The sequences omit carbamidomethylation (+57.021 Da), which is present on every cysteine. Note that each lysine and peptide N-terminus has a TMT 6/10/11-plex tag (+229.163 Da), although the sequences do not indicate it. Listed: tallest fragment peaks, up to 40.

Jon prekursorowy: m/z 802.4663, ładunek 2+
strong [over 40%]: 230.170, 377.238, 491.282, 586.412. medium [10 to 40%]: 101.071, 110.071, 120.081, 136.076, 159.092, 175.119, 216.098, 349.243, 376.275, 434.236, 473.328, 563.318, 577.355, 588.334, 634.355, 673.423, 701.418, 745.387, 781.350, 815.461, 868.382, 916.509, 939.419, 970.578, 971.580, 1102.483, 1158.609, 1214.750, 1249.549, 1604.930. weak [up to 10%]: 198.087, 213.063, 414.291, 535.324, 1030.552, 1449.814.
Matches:
1. FWAPESAPLK [very high]
PTMs: only the fixed ones
Theoretical neutral mass: 1602.9176 Da
Error: +0.3 ppm
Bond coverage: 5 of 9
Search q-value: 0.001
Observed mass: 1602.918 Da
Fragment ions:
120.08 Imm-F
159.09 Imm-W
230.17 cleaved tag
349.24 a1
376.28 y1
377.24 b1
535.32 a2
563.32 b2
586.41 y3
634.36 b3
970.58 y7

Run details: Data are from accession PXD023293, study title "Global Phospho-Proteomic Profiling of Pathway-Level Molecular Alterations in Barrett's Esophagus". Taxonomy: Homo sapiens. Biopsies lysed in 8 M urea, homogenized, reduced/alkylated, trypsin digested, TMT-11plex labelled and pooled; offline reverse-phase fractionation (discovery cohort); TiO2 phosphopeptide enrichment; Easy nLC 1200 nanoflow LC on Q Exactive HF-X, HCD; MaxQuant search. The sample: material: esophageal biopsy; multiplexed: Barrett's esophagus, paired adjacent normal and non-Barrett's control biopsies. enzyme=trypsin. Instrument = Q Exactive HF-X. Charge deconvolution was applied to those fragments whose charge was readable.